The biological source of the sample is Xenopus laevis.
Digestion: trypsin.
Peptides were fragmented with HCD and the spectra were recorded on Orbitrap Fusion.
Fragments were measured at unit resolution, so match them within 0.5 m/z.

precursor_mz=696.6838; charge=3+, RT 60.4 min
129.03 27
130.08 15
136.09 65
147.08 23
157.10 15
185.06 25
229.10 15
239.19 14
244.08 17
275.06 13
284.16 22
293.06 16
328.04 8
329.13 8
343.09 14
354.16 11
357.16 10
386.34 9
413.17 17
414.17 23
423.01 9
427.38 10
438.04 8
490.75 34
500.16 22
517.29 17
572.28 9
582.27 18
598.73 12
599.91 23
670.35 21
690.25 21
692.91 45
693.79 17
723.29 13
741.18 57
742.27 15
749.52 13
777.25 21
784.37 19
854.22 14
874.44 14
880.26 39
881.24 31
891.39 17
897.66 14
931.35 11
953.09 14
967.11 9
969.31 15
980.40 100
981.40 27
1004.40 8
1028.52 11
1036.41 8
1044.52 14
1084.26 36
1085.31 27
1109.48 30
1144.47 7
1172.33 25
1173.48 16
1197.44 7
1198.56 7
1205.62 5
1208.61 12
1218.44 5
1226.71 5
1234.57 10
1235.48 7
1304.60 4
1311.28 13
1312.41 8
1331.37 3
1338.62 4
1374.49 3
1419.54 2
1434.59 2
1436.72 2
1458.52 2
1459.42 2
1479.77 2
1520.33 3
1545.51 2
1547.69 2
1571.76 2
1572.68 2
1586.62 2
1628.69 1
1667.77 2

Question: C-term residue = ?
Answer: Lysine (K)

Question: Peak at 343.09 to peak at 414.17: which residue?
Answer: Difference 71.08, in line with alanine (A) (residue mass 71.04).

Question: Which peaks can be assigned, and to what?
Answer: 147.08 is y(1), 275.06 is y(2), 517.29 is y(4), 891.39 is y(7), 1004.40 is y(8), 1234.57 is y(10), 931.35 is y(16) 2+, 343.09 is b(3), 414.17 is b(4), 741.18 is b(7), 854.22 is b(8), 969.31 is b(9), 1084.26 is b(10), 1197.44 is b(11), 1311.28 is b(12), 1458.52 is b(13), 1571.76 is b(14), 500.16 is y(4)-NH3, 874.44 is y(7)-NH3, 129.03 is a(1) or y(1)-H2O, 777.25 is y(6) or b(14)-H2O 2+, 742.27 is b(7) 13C, 1085.31 is b(10) 13C, 1235.48 is y(10) 13C, 1312.41 is b(12) 13C, 1459.42 is b(13) 13C, 1572.68 is b(14) 13C

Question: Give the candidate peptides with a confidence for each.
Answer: {"RADAPDDLDDLNFLNQKK": "99%"}

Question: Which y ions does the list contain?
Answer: y1, y2, y4, y7, y8, y10 and y16.